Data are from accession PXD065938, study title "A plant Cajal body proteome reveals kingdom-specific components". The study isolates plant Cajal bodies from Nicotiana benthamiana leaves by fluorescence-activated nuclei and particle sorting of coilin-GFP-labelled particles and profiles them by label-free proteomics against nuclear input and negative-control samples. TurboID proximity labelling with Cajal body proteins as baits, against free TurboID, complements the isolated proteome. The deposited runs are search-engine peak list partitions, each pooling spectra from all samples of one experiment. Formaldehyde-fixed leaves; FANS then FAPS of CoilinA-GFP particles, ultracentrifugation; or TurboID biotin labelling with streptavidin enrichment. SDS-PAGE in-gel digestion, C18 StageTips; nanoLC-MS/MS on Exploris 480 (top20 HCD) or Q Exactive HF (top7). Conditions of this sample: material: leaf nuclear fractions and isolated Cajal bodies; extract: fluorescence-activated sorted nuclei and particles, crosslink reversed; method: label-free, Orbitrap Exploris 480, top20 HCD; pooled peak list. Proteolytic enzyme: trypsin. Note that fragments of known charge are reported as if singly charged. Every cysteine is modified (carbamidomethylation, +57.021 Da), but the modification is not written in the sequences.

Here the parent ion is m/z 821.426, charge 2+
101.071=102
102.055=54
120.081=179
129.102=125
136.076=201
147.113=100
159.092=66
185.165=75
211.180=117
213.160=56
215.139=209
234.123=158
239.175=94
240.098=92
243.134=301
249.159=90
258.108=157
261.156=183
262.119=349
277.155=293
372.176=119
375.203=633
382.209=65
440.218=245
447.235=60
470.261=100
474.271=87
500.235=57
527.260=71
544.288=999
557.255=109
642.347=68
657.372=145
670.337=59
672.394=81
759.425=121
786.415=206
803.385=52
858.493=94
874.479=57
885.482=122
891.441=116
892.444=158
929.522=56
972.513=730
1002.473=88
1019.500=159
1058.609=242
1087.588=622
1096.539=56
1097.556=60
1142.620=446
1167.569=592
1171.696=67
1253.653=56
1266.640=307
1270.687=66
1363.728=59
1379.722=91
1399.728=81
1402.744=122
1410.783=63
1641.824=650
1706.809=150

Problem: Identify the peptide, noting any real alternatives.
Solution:
1. LEEQGISVELPWNK - secure

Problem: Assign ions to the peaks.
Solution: 147.113 = y1; 261.156 = y2; 447.235 = y3; 544.288 = y4; 657.372 = y5; 786.415 = y6; 885.482 = y7; 972.513 = y8; 1142.620 = y10; 1270.687 = y11; 1399.728 = y12; 243.134 = b2; 372.176 = b3; 500.235 = b4; 557.255 = b5; 670.337 = b6; 129.102 = y1-18; 527.260 = y4-17; 1253.653 = y11-17; 215.139 = a2; 642.347 = a6; 101.071 = Q immonium; 102.055 = E immonium; 159.092 = W immonium